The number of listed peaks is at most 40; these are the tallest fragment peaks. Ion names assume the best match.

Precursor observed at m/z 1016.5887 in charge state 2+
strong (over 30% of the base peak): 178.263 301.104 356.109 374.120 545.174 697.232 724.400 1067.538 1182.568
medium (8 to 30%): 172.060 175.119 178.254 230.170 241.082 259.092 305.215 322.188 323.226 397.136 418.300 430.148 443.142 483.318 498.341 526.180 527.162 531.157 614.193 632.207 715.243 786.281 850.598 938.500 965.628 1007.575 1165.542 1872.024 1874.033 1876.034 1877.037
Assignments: 175.119 (y1 +R), 322.188 (y2 +F), 724.400 (y6), 938.500 (y8 +VD), 1067.538 (y9 +E), 1182.568 (y10 +N[Deamidated]), 418.300 (b1 +[TMTpro]-I), 850.598 (b2 +K[TMTpro]), 965.628 (b3 +N[Deamidated]), 1165.542 (y10-17), 1007.575 (parent-18^2), 305.215 (tag ion)
Rank 1: [TMTpro]-IK[TMTpro]N[Deamidated]EVDSTLTFR
Certainty: confident, 99%
Explained intensity: 33%; Source protein: Succinate dehydrogenase [ubiquinone] iron-sulfur subunit, mitochondrial (Sdhb, Q9CQA3); Organism: Mus musculus; Measured neutral mass: 2031.163 Da; Order not shown by the fragments: V5-D6, S7-T10

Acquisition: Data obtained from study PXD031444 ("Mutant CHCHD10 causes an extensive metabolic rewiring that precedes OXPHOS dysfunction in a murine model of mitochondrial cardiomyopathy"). Taxonomy: Mus musculus. Recorded for this sample: material: heart. Enzymatic digestion was performed using trypsin. Instrument: Orbitrap Fusion Lumos, HCD.